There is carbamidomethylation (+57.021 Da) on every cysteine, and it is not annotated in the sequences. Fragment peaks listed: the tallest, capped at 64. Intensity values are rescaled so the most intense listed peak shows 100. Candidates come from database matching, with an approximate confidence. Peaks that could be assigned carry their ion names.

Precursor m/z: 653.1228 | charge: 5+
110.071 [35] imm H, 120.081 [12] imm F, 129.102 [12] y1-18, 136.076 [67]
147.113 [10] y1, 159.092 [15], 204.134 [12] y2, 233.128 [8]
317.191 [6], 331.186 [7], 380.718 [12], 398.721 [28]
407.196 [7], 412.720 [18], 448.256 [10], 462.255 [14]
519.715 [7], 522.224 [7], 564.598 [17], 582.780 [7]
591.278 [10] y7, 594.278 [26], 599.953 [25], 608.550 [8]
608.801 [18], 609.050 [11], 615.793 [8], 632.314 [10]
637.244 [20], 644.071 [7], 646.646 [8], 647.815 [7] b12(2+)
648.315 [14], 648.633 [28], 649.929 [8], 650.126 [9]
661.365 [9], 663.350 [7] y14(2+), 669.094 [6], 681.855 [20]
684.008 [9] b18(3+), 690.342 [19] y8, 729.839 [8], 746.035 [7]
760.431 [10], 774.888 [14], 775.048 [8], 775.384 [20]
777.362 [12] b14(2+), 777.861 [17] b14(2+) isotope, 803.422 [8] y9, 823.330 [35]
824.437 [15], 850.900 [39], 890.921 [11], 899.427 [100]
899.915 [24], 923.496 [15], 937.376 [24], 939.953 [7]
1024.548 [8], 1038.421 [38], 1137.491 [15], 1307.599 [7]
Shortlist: {"RPLGVFAGHDEDVCHFVLANSHIVSAGGDGK": "fairly high, 90%"}
Modified residues: only the fixed ones
Molecular formula: C142H217N43O44S
Monoisotopic mass: 3260.5785 Da
Precursor mass error: -0.3 ppm
Matched intensity: 16%
Backbone bonds with an ion: 9 of 30
Source protein: F-box/WD repeat-containing protein 4 (FBXW4, P57775)
Location: 154-184
Species: Homo sapiens
Order not fixed by the main ion series: R1-D12, V13-C14, H15-V17, A19-H22, S25-D29

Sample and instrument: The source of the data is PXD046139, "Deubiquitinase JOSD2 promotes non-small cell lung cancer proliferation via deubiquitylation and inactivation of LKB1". The analysed material came from Homo sapiens. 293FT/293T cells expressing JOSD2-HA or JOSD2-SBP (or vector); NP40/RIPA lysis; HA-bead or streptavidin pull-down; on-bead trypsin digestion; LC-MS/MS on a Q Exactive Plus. Sample details: material: cell lysate affinity pull-down. The digesting enzyme was trypsin. Tandem mass spectra were obtained on Q Exactive Plus by means of HCD fragmentation.